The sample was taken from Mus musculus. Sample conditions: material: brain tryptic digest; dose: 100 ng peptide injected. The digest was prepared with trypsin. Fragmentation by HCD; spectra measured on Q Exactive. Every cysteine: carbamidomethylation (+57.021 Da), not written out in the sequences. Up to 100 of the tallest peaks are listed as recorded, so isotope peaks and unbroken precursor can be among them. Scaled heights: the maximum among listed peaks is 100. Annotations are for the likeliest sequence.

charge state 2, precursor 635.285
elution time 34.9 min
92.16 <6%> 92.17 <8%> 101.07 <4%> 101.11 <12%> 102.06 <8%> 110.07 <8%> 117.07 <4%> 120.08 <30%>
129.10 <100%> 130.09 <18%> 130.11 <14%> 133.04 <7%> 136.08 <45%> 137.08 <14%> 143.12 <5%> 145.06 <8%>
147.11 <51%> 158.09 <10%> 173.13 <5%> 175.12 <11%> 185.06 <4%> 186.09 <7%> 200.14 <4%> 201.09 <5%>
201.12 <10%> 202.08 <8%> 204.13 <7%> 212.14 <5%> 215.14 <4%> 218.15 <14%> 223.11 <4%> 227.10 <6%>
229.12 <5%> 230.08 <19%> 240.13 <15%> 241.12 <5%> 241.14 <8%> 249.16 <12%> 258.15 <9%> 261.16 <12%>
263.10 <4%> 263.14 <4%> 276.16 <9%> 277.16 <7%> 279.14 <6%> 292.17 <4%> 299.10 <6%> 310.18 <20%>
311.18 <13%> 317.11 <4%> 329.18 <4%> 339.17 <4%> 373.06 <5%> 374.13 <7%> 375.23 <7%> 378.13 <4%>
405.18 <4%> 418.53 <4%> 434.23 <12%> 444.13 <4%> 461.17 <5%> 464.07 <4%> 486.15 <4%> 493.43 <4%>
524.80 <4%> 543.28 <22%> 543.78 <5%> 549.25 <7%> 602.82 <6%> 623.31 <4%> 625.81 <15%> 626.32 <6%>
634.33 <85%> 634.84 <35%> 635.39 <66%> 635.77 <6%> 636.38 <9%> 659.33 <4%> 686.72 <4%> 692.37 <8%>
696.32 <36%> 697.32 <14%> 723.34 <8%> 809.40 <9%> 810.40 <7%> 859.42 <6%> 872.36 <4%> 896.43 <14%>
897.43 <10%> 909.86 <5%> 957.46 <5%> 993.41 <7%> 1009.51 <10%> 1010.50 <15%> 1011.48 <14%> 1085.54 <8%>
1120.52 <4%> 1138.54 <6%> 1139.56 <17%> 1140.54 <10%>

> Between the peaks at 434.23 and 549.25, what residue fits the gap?
Difference 115.02, in line with aspartate (D) (residue mass 115.03).

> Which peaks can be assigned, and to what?
m/z 147.11: y1+ +K
m/z 218.15: y2+ +A
m/z 434.23: y4+ +SE
m/z 549.25: y5+ +D
m/z 696.32: y6+ +F
m/z 809.40: y7+ +I
m/z 896.43: y8+ +S
m/z 1011.48: y9+ +D
m/z 145.06: b2+ +GS
m/z 374.13: b4+ +ND
m/z 461.17: b5+ +S
m/z 129.10: y1-H2O+
m/z 130.09: y1-NH3+
m/z 200.14: y2-H2O+
m/z 201.12: y2-NH3+
m/z 329.18: y3-H2O+
m/z 444.13: b5-NH3+
m/z 117.07: a2+
m/z 299.10: internal SND-H2O
m/z 317.11: internal SND
m/z 101.11: imm(K)
m/z 102.06: imm(E)
m/z 120.08: imm(F)
m/z 130.11: y1-H2O+ iso1
m/z 697.32: y6+ iso1
m/z 810.40: y7+ iso1
m/z 897.43: y8+ iso1

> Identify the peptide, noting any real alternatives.
- GSNDSIFDSEAK (confidence 99%)